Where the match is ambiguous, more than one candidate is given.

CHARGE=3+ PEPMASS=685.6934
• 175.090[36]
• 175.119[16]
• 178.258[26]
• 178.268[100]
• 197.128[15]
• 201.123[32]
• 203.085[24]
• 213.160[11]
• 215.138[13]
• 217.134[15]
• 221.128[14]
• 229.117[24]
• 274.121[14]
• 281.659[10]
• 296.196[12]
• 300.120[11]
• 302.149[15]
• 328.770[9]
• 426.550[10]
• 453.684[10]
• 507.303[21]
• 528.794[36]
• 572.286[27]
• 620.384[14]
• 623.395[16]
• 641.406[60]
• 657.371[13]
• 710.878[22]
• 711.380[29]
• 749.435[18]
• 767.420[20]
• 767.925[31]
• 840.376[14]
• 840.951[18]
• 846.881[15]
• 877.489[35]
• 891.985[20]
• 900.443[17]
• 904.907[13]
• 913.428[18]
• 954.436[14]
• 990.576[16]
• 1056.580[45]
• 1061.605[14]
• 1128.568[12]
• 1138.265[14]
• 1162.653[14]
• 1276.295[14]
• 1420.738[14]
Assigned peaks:
175.119,y1 +R
507.303,y3 +FK(cam)
620.384,y4 +L
749.435,y5 +E
877.489,y6 +Q
990.576,y7 +I
1061.605,y8 +A
1162.653,y9 +T
1420.738,y12 +GNS
710.878,y12(2+)
767.420,y13(2+) +I
840.951,y14(2+) +F
203.085,b2 +MA
274.121,b3 +A
175.090,a2
711.380,y12(2+)+i
767.925,y13(2+)+i
Peptide: MAATFIGNSTAIQELFK(cam)R
Match confidence: likely, 75%
Other contenders: none in contention
Precursor neutral mass: 2054.058 Da

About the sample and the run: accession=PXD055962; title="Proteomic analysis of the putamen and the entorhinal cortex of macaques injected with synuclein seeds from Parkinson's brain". Conditions of this sample: organism: Papio (baboon). Enzyme: trypsin. Acquisition: HCD on Orbitrap Fusion Lumos.